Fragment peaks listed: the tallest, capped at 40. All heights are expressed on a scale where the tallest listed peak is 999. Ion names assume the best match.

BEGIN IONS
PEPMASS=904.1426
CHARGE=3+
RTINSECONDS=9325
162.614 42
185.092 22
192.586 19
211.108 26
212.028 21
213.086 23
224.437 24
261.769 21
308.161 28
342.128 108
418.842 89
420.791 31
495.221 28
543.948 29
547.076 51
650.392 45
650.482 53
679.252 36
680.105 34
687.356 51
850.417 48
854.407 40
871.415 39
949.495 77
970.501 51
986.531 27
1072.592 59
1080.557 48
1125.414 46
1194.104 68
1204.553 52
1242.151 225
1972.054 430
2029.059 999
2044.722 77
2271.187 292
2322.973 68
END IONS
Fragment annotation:
* 687.356 = y_5
* 850.417 = y_6
* 949.495 = y_7
* 1972.054 = y_16
* 986.531 = y_16(2+)
* 2029.059 = y_17
* 2271.187 = y_19
* 1242.151 = y_21(2+)
* 211.108 = b_2-NH3
* 308.161 = b_3-NH3
* 185.092 = PD-CO internal
* 213.086 = PD internal
* 342.128 = PDE internal
Ranking:
#1 LNPDELGPQALARC(cam)LIVYPWTQR	0.90
Molecular formula: C122H192N34O34S; Theoretical neutral mass: 2709.4061 Da; Backbone bonds with an ion: 7 of 22; Residues whose order the peaks leave open: L1-N2, P3-D4, E5-L6, P8-I16, P19-R23

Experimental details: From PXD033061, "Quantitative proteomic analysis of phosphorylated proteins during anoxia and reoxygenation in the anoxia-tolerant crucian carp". Biological source: Carassius carassius. Sample conditions: material: brain; extract: phosphopeptides (TiO2 enrichment). Proteolysis was carried out with trypsin. Mass spectrometer used: Q Exactive.